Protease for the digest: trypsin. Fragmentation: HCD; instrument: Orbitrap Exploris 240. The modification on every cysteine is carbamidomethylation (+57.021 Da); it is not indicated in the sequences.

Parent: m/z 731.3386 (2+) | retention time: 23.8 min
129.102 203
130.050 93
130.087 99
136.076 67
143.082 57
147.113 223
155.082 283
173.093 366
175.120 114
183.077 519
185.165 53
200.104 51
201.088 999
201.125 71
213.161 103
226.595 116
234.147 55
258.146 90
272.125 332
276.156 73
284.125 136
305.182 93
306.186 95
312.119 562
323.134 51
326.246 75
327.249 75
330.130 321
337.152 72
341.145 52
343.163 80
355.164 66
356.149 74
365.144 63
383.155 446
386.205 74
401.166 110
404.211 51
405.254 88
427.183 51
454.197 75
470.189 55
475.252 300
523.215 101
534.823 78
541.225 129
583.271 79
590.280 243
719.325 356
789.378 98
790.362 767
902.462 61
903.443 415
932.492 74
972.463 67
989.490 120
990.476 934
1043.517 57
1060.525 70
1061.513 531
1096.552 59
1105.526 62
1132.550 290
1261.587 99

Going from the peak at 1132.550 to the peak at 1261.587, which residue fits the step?
Observed 129.037, residue mass 129.043, matched to glutamate (E).

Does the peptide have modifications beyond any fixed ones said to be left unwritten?
Affirmative: deamidation on Q13.

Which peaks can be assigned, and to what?
147.113 is y1; 276.156 is y2; 404.211 is y3; 475.252 is y4; 590.280 is y5; 719.325 is y6; 790.362 is y7; 903.443 is y8; 990.476 is y9; 1061.513 is y10; 1132.550 is y11; 1261.587 is y12; 201.088 is b2; 330.130 is b3; 401.166 is b4; 129.102 is y1-H2O; 130.087 is y1-NH3; 258.146 is y2-H2O; 386.205 is y3-H2O; 972.463 is y9-H2O; 183.077 is b2-H2O; 312.119 is b3-H2O; 383.155 is b4-H2O; 454.197 is b5-H2O; 541.225 is b6-H2O; 173.093 is a2; 143.082 is AA internal; 200.104 is AQ internal; 201.125 is SL internal; 272.125 is AEA internal; 343.163 is AEAA internal

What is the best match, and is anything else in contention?
  EAEAASLAEDAQQ(deam)K (strong)

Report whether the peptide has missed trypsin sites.
No missed sites.

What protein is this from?
Protein PLASTID TRANSCRIPTIONALLY ACTIVE 16, chloroplastic (PTAC16, Q9STF2), residues 390 to 403; the same sequence is also encoded elsewhere (other genes: 1).